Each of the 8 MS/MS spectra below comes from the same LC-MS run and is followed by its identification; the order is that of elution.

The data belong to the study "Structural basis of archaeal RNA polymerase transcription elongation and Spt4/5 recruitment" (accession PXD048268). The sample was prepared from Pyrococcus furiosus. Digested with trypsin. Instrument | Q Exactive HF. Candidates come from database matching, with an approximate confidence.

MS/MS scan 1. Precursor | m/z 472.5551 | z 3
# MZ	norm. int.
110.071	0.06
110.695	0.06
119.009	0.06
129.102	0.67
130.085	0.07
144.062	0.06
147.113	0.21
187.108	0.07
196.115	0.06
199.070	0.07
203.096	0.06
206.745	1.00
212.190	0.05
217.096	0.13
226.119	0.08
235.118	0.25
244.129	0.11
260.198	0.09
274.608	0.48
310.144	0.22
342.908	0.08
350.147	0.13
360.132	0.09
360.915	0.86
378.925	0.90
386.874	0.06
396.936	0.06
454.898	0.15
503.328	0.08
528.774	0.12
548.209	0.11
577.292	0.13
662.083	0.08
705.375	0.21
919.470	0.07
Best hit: M[Oxidation]DPHDVSDDKIK
Estimated confidence: fairly high
Runners-up: -
Protein: Tungsten-containing aldehyde ferredoxin oxidoreductase (aor, Q51739) | Protein positions: 465-476
Identified fragments: 110.071 immonium H, 129.102 y1-H2O, 130.085 y1-NH3, 147.113 y1, 199.070 b2-CH4SO, 260.198 y2, 503.328 y4, 528.774 y9(2+), 548.209 b5-CH4SO, 577.292 y10(2+), 705.375 y6, 919.470 y8

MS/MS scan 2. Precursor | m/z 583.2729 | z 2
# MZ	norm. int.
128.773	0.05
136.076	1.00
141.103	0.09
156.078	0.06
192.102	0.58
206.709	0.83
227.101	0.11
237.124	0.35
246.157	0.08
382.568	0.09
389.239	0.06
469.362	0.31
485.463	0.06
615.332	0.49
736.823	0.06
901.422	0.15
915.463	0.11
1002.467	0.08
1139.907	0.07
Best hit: YTGNDPELEK
Estimated confidence: fairly high
Runners-up: -
Protein: Adenosine monophosphate-protein transferase (PF0248, Q8U447) | Protein positions: 59-68
Identified fragments: 136.076 immonium Y, 227.101 int. PE, 237.124 a2, 389.239 y3, 615.332 y5, 901.422 y8, 1002.467 y9

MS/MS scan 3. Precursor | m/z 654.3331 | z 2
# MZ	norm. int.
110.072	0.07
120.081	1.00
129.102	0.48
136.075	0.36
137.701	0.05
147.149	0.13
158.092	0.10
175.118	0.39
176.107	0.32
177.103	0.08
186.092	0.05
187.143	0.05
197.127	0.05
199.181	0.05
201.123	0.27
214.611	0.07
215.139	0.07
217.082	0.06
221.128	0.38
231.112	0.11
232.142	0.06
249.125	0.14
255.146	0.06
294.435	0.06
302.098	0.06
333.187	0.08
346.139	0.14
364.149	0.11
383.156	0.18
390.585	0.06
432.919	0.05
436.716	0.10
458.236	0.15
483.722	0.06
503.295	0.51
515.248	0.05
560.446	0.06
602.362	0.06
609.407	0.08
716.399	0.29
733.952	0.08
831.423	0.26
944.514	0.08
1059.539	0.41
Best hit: FTDIDNVGITGR
Estimated confidence: high
Runners-up: -
Protein: Alanine--tRNA ligase (alaS, Q8U425) | Protein positions: 129-140
Identified fragments: 120.081 immonium F, 158.092 y1-NH3, 175.118 y1, 187.143 int. IT-CO, 197.127 int. IT-H2O, 215.139 int. IT, 217.082 int. TD, 221.128 a2, 231.112 b2-H2O, 232.142 y2, 249.125 b2, 333.187 y3, 346.139 b3-H2O, 364.149 b3, 503.295 y5, 602.362 y6, 716.399 y7, 831.423 y8, 944.514 y9, 1059.539 y10

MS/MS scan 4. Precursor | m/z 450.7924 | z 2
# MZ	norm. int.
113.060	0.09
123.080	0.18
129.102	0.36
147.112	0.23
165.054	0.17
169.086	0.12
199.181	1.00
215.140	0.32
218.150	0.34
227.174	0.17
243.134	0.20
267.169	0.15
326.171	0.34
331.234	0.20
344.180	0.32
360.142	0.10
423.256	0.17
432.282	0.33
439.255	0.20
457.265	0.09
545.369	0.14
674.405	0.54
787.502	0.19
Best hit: ILEITLAK
Estimated confidence: high
Runners-up: -
Protein: VapC ribonuclease PF0355 (PF0355, Q8U3V0) | Protein positions: 25-32
Identified fragments: 129.102 y1-H2O, 147.112 y1, 199.181 a2, 215.140 int. IT, 218.150 y2, 227.174 b2, 243.134 int. LE, 326.171 int. EIT-H2O, 331.234 y3, 344.180 int. EIT, 432.282 y4, 457.265 int. LEIT, 545.369 y5, 674.405 y6, 787.502 y7

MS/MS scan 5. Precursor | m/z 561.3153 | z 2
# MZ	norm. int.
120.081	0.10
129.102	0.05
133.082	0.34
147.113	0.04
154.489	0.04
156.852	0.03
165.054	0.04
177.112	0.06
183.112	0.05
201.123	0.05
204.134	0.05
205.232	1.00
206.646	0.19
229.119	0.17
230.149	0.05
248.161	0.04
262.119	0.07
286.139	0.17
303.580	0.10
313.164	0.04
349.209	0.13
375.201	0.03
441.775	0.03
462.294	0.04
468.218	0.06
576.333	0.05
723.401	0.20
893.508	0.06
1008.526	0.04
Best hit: IDGIFNITTK
Estimated confidence: high
Runners-up: -
Protein: Small ribosomal subunit protein eS1 (rps3ae, Q8TZE1) | Protein positions: 103-112
Identified fragments: 120.081 immonium F, 129.102 y1-H2O, 147.113 y1, 201.123 a2, 229.119 b2, 230.149 y2-H2O, 248.161 y2, 286.139 b3, 349.209 y3, 375.201 int. IFN, 462.294 y4, 576.333 y5, 723.401 y6, 893.508 y8, 1008.526 y9

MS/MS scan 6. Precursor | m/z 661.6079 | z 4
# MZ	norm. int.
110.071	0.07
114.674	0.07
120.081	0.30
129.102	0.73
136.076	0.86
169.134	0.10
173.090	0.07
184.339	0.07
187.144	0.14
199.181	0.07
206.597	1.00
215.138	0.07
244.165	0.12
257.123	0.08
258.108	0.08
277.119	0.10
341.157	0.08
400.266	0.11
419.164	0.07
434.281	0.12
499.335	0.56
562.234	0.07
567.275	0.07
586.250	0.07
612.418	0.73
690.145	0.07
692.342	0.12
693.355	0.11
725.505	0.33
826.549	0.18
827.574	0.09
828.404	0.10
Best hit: KLESSFKSAEFEVDGYTLIVRPK
Estimated confidence: fairly high
Runners-up: -
Protein: DNA-directed RNA polymerase subunit Rpo1C (rpo1C, Q8U0M5) | Protein positions: 183-205
Identified fragments: 120.081 immonium F, 129.102 y1-H2O, 136.076 immonium Y, 187.144 int. TL-CO, 215.138 int. TL, 244.165 y2, 277.119 int. EF, 400.266 y3, 499.335 y4, 612.418 y5, 692.342 b12(2+), 725.505 y6, 826.549 y7

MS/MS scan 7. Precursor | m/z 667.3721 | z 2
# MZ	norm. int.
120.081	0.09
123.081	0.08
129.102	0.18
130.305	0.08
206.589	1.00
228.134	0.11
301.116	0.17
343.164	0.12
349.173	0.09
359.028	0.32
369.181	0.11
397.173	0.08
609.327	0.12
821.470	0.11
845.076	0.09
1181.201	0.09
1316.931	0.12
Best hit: LNDAVVLFDTVK
Estimated confidence: fairly high
Runners-up: -
Protein: Flavoprotein (PF0751, Q8U2S9) | Protein positions: 47-58
Identified fragments: 120.081 immonium F, 129.102 y1-H2O, 228.134 b2, 301.116 int. NDA, 343.164 b3, 397.173 b4-NH3, 609.327 y5, 821.470 y7

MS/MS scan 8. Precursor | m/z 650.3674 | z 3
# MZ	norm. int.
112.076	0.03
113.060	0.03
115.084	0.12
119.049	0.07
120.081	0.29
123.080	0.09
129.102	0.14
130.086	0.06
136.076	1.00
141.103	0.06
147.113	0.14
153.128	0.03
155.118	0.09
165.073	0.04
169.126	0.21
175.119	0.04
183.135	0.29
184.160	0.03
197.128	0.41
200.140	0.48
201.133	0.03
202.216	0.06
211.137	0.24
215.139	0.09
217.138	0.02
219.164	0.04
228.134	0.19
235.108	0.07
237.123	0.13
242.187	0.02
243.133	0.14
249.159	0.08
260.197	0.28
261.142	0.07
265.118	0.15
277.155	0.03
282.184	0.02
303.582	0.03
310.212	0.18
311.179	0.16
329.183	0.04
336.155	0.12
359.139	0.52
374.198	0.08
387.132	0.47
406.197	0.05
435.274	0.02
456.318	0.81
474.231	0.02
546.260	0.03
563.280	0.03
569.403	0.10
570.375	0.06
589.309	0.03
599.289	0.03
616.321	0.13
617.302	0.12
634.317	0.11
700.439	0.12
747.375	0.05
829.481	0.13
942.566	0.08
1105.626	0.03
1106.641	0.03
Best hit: NLTYAAPLYLEMIPVIK
Estimated confidence: high
Runners-up: -
Protein: DNA-directed RNA polymerase subunit beta (PF1564, Q8U0M3) | Protein positions: 93-109
Identified fragments: 129.102 y1-H2O, 130.086 y1-NH3, 136.076 immonium Y, 147.113 y1, 197.128 int. PV, 200.140 a2, 215.139 int. LT, 228.134 b2, 235.108 int. YA, 237.123 int. TY-CO, 242.187 y2-H2O, 243.133 int. LE, 249.159 int. LY-CO, 260.197 y2, 265.118 int. TY, 277.155 int. LY, 310.212 int. IPV, 329.183 b3, 336.155 int. TYA, 406.197 int. YLE, 456.318 y4, 474.231 b4-H2O, 546.260 b5-NH3, 563.280 b5, 569.403 y5, 617.302 b6-NH3, 634.317 b6, 700.439 y6, 747.375 int. PLYLEM, 829.481 y7, 942.566 y8, 1105.626 y9